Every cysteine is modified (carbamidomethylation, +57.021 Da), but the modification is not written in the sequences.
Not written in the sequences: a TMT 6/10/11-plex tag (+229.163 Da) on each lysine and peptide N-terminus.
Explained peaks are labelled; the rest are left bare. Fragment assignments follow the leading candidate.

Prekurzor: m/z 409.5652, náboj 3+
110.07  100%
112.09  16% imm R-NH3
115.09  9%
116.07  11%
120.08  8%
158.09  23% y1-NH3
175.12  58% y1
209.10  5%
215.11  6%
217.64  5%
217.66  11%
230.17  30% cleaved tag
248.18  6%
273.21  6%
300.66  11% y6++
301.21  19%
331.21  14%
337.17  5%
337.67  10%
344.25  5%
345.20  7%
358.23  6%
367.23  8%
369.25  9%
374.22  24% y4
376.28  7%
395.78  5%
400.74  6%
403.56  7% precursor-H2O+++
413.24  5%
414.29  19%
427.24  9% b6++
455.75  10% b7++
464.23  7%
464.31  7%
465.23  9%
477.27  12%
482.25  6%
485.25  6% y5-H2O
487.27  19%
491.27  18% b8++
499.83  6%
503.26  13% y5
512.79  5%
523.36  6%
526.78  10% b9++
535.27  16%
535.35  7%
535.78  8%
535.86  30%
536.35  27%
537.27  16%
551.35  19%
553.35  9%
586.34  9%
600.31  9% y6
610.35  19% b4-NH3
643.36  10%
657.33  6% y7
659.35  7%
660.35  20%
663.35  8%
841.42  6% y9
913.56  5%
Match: RPSGPEGAAR, probability 99%
Mods: only the fixed ones
Molecular formula: C48[13C]4H88N17[15N]O16
Calculated mass: 1225.6730 Da
Precursor mass error: +0.6 ppm
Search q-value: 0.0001
Protein: Polyhomeotic homolog 3 (Phc3, A0A0G2K2B0)
Species: Rattus norvegicus
Order taken from the database: P2-S3

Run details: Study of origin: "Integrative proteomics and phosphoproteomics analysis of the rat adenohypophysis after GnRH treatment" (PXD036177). Derived from Rattus norvegicus. Sample conditions: material: adenohypophysis; multiplexed conditions: negative control and GnRH (gonadorelin) treated. Digestion was done with trypsin. Measured on Q Exactive HF (HCD).